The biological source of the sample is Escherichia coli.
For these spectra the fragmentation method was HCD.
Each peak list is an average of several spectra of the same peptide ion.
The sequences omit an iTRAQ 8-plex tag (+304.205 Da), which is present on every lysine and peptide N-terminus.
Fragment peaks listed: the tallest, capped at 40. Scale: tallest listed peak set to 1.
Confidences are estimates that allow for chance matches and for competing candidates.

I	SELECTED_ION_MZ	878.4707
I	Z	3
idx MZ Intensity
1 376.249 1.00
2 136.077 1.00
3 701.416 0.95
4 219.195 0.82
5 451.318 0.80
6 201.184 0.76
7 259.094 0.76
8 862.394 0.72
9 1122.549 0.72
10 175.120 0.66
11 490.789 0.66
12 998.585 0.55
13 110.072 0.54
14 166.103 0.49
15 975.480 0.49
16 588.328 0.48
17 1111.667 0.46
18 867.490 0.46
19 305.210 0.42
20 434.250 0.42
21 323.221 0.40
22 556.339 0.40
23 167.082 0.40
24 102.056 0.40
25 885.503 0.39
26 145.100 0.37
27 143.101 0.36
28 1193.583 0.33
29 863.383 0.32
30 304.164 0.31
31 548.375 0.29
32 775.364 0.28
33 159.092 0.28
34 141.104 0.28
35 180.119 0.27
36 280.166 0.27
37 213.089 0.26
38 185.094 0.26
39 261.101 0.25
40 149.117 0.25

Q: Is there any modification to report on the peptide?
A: No.

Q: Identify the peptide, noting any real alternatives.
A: APDIPSILVETAFISNVEEER
Reliability: secure, 99%

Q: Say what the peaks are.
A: {"y1": 175.120, "y2": 304.164, "y6": 775.364, "y7": 862.394, "y8": 975.480, "y9": 1122.549, "y10": 1193.583, "b1": 376.249, "b3": 588.328, "b4": 701.416, "b6": 885.503, "b7": 998.585, "b8": 1111.667, "b6-H2O": 867.490, "internal PS-H2O": 167.082, "internal PS": 185.094, "internal PD": 213.089, "internal EE": 259.094, "Imm-E": 102.056, "tag ion": 305.210, "y7 isotope": 863.383}

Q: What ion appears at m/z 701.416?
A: The peak at m/z 701.416 is assigned to b4, which represents the first 4 residues (APDI), charge 1+.